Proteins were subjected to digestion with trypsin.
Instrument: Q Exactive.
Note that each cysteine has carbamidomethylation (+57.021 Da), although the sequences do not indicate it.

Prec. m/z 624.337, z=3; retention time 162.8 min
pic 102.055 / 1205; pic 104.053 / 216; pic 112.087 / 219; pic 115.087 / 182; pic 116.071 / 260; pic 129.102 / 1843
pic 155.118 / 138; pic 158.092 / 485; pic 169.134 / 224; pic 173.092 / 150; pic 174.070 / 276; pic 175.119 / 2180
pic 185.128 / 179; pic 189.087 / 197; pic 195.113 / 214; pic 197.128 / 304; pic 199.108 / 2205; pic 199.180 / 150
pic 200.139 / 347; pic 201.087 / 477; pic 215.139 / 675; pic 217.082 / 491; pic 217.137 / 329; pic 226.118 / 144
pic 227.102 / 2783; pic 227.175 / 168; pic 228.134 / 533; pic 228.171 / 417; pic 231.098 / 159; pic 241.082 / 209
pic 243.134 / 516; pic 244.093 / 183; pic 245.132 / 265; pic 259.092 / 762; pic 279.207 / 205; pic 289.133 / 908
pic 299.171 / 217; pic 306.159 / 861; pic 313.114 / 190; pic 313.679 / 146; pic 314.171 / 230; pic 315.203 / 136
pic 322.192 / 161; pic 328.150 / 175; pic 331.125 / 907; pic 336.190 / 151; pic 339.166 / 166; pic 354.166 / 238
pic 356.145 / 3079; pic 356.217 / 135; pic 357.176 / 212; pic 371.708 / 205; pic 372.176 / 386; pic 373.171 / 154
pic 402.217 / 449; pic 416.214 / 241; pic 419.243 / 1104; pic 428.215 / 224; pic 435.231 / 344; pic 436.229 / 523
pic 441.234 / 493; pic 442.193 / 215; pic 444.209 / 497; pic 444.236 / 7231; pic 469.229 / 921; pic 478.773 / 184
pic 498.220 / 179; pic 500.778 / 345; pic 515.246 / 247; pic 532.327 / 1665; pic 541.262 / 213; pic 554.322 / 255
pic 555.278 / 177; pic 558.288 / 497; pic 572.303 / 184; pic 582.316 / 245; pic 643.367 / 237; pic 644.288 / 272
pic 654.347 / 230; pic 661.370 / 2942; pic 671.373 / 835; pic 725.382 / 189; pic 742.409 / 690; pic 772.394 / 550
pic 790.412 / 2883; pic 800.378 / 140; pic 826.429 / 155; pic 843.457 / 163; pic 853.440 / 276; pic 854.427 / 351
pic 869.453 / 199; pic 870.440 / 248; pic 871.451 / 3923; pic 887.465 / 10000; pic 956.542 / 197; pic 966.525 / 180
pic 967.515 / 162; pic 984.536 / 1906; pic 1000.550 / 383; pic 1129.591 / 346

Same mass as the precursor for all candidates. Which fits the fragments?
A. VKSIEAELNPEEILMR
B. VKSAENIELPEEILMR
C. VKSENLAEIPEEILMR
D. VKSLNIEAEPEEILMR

Final answer: C, VKSENLAEIPEEILMR. Matches (b and y ions) = 11 for A, 18 for B, 21 for C and 11 for D.

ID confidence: high, 95%
Peak annotations: 102.06 -> imm(E) | 104.05 -> imm(M) | 112.09 -> imm(R-NH3) | 158.09 -> y1-NH3 | 173.09 -> internal-AE-CO | 175.12 -> y1 | 185.13 -> internal-LA | 189.09 -> internal-SE-CO | 199.11 -> internal-PE-CO | 199.18 -> internal-IL-CO | 200.14 -> internal-NL-CO | 201.09 -> internal-AE | 215.14 -> internal-EI-CO | 217.08 -> internal-SE | 217.14 -> internal-LM-CO | 227.10 -> internal-PE | 227.18 -> internal-IL | 228.13 -> internal-NL | 228.17 -> b2 | 231.10 -> internal-EE-CO | 241.08 -> internal-EE-H2O | 243.13 -> internal-EI | 244.09 -> internal-EN | 245.13 -> internal-LM | 259.09 -> internal-EE | 289.13 -> y2-NH3 | 299.17 -> internal-NLA | 306.16 -> y2 | 313.11 -> internal-SEN-H2O | 314.17 -> internal-LAE | 315.20 -> b3 | 331.13 -> internal-SEN | 336.19 -> b6^2+ | 339.17 -> internal-ENL-H2O | 354.17 -> internal-EEI-H2O | 356.15 -> internal-PEE | 356.22 -> internal-EIL | 357.18 -> internal-ENL | 371.71 -> b7^2+ | 372.18 -> internal-EEI | 402.22 -> y3-NH3 | 419.24 -> y3 | 428.22 -> internal-ENLA | 435.23 -> y7-H2O^2+ | 436.23 -> b8^2+ | 444.21 -> internal-SENL | 444.24 -> y7^2+ | 469.23 -> internal-EIPE | 500.78 -> y8^2+ | 532.33 -> y4 | 541.26 -> b5-NH3 | 558.29 -> b5 | 582.32 -> internal-PEEIL | 654.35 -> b6-NH3 | 661.37 -> y5 | 671.37 -> b6 | 725.38 -> b7-NH3 | 742.41 -> b7 | 790.41 -> y6 | 843.46 -> a8 | 853.44 -> b8-H2O | 854.43 -> b8-NH3 | 869.45 -> y7-H2O | 870.44 -> y7-NH3 | 871.45 -> b8 | 887.47 -> y7 | 956.54 -> a9 | 966.53 -> b9-H2O | 967.52 -> b9-NH3 | 984.54 -> b9 | 1000.55 -> y8 | 1129.59 -> y9